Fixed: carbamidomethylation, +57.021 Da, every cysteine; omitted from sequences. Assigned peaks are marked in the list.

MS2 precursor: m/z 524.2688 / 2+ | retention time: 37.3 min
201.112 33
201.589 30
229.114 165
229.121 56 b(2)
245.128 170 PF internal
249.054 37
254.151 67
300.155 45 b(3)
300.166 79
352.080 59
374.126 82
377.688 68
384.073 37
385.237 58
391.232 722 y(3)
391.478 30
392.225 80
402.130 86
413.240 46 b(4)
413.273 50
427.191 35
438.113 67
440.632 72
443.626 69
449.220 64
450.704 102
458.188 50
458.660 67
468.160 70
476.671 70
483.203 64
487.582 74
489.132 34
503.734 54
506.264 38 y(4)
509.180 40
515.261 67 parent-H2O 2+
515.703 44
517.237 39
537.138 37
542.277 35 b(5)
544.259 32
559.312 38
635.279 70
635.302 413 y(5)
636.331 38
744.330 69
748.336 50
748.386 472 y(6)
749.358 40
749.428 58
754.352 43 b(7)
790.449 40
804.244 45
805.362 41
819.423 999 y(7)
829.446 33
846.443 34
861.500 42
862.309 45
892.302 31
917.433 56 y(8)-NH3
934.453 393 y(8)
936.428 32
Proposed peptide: LDALEDPFK, probability 99%
Chemical formula: C48H74N10O16; Monoisotopic mass: 1046.5284 Da; Precursor mass error: -5.1 ppm; Share of listed intensity explained: 56%; Bonds covered: 7 of 8; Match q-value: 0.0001

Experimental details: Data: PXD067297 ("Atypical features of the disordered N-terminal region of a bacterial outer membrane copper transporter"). Species sampled: Caulobacter vibrioides NA1000. The sample: strain: NA1000; medium: PYE. Cleaved with trypsin. These spectra were measured on timsTOF Pro.